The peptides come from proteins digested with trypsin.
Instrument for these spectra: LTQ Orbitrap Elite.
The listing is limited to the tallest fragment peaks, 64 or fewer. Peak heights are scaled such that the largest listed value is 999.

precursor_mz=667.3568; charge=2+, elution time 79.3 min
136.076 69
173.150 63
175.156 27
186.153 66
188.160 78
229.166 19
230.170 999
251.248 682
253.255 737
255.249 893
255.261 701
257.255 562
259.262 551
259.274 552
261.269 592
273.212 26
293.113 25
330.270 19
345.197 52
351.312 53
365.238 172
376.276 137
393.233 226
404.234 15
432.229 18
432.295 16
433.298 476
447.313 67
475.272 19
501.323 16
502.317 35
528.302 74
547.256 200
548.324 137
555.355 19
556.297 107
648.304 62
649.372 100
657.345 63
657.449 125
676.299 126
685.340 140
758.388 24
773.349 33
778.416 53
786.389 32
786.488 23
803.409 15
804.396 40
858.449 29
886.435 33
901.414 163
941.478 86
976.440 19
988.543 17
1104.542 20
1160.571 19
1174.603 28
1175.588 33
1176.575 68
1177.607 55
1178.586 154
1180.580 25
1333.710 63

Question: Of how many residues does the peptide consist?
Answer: 7 residues long.

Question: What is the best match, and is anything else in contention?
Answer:
1. [TMT6plex]-YYETN[Deamidated]GK[TMT6plex] - very strong

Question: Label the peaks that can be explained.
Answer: 230.170 cleaved tag, 433.298 y2, 393.233 b1, 365.238 a1, 901.414 b5, 685.340 b3, 548.324 y3, 376.276 y1, 556.297 b2, 649.372 y4, 941.478 y6, 528.302 a2, 136.076 Imm-Y, 657.345 a3, 1333.710 precursor, 778.416 y5, 786.389 b4, 758.388 a4

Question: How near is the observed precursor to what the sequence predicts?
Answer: The computed m/z is 667.3556; the error is therefore +1.7 ppm.

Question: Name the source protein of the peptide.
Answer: Solute carrier family 3 (Neutral and basic amino acid transporter), member 1 (MGAL_10B091771, A0A8B6HKA7), residues 394 to 400.

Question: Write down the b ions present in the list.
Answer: b1, b2, b3, b4 and b5.

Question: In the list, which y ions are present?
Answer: y1, y2, y3, y4, y5 and y6.